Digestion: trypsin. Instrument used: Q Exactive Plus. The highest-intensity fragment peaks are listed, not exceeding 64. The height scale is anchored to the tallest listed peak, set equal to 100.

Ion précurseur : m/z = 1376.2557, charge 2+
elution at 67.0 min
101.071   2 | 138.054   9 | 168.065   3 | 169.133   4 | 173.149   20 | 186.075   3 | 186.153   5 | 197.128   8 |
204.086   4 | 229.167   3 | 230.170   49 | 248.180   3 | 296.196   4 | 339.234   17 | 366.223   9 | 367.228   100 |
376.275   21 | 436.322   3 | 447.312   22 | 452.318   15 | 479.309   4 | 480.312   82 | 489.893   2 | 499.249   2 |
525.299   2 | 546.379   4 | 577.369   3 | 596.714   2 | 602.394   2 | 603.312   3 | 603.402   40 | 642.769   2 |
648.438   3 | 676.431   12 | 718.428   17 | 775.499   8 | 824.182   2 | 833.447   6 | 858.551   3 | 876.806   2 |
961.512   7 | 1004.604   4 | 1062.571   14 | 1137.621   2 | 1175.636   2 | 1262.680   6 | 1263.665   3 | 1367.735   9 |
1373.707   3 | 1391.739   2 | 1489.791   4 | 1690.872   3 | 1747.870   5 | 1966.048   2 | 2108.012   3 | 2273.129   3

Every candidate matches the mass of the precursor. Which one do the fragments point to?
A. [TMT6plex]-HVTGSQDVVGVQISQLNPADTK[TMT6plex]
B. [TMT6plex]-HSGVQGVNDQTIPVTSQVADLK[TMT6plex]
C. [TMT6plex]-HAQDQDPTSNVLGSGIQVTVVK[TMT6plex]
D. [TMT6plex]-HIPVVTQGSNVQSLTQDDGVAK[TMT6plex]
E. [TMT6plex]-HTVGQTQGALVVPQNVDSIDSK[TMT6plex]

[TMT6plex]-HIPVVTQGSNVQSLTQDDGVAK[TMT6plex], option D. b and y ions with a match: 2 for A, 2 for B, 2 for C, 17 for D and 2 for E.

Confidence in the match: very high
Annotation: 101.071 (Imm-Q), 169.133 (int. PV-CO), 197.128 (int. PV), 230.170 (tag ion), 296.196 (int. PVV), 339.234 (a1), 367.228 (b1), 376.275 (y1), 447.312 (y2), 452.318 (a2), 480.312 (b2), 525.299 (int. PVVTQ), 546.379 (y3), 577.369 (b3), 603.402 (y4), 648.438 (a4), 676.431 (b4), 718.428 (y5), 775.499 (b5), 833.447 (y6), 961.512 (y7), 1004.604 (b7), 1062.571 (y8), 1175.636 (y9), 1367.735 (precursor-NH3++), 1373.707 (y11-NH3), 1489.791 (y12), 1690.872 (y14)